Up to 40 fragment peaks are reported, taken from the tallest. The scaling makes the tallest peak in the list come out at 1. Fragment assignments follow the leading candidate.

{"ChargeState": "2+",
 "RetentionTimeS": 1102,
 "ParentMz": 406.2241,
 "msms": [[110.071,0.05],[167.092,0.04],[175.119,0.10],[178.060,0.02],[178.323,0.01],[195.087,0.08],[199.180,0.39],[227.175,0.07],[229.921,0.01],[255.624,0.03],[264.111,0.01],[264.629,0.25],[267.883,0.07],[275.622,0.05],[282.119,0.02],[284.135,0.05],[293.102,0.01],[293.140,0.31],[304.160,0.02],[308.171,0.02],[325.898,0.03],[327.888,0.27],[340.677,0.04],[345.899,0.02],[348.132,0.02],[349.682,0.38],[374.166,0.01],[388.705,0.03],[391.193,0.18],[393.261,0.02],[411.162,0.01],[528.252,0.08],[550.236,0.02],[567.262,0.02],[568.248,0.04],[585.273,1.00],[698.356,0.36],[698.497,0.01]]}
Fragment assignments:
175.12  y1
304.16  y2
391.19  y3
528.25  y4
264.63  y4++
585.27  y5
293.14  y5++
698.36  y6
349.68  y6++
227.18  b2
374.17  y3-NH3
255.62  y4-H2O++
567.26  y5-H2O
568.25  y5-NH3
284.14  y5-H2O++
340.68  y6-H2O++
199.18  a2
167.09  internal GH-CO
195.09  internal GH
264.11  internal GHS-H2O
282.12  internal GHS
308.17  internal LGH
411.16  internal GHSE
110.07  imm H
Call: ILGHSER (99%)
Mods: none
Chemical formula: C34H58N12O11
Calculated monoisotopic mass: 810.4348 Da
Mass error: -1.4 ppm
Bond coverage: 6 of 6
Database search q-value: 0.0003
Precursor neutral mass: 810.434 Da

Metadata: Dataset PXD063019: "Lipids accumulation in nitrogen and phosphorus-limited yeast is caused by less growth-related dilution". The study covers Yarrowia lipolytica and Rhodotorula toruloides. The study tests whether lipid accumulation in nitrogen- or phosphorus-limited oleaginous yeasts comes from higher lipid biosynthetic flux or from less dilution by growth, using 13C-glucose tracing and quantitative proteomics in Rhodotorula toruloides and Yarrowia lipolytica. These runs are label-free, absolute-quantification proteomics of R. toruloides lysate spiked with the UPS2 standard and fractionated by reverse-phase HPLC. Conditions of this sample: strain: IFO0880; material: cells; method: label-free data-dependent acquisition, Orbitrap Fusion Lumos. Protease for the digest: trypsin. Fragment ions were generated by HCD.